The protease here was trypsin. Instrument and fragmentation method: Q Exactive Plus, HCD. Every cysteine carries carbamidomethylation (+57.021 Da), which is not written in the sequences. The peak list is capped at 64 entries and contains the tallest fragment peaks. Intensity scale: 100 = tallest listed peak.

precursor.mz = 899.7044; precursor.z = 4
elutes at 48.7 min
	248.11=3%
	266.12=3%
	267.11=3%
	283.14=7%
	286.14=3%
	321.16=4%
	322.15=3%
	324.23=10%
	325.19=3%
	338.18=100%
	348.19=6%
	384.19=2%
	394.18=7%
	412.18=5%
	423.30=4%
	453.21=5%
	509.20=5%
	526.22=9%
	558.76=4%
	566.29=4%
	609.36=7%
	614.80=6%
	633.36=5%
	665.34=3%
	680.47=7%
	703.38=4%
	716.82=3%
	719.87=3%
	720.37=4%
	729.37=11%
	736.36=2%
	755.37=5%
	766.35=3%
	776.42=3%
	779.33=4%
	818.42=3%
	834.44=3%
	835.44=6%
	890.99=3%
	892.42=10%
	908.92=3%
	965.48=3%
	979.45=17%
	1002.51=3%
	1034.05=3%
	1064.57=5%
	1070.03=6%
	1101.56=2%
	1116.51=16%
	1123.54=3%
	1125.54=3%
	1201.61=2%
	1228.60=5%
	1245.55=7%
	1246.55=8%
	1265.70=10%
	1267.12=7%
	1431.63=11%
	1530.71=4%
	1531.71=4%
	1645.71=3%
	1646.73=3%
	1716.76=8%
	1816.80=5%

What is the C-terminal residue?
R, arginine.

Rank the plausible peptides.
KTPNAENPLVHGAQPLLVADVWEHSYYIDYR
Estimated confidence: almost certain

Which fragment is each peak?
266.12 int. HGA, 267.11 int. EH, 283.14 int. PNA, 321.16 y2-NH3, 324.23 int. PLL, 325.19 int. NPL, 338.18 y2, 384.19 int. TPNA, 394.18 int. HGAQ, 412.18 int. PNAE, 423.30 int. PLLV, 453.21 y3, 526.22 int. PNAEN, 558.76 y8^2, 566.29 y4, 609.36 int. PLLVAD, 665.34 b13^2, 720.37 b14-H2O^2, 729.37 y5, 755.37 b7, 834.44 b16^2, 890.99 b17^2, 892.42 y6, 979.45 y7, 1064.57 b10, 1070.03 y17^2, 1116.51 y8, 1125.54 y18-NH3^2, 1201.61 b11, 1245.55 y9, 1246.55 y9 iso1, 1431.63 y10, 1530.71 y11, 1531.71 y11 iso1, 1645.71 y12, 1716.76 y13

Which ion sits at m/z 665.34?
That peak, m/z 665.34, is b13^2: the first 13 residues (KTPNAENPLVHGA), charge 2+.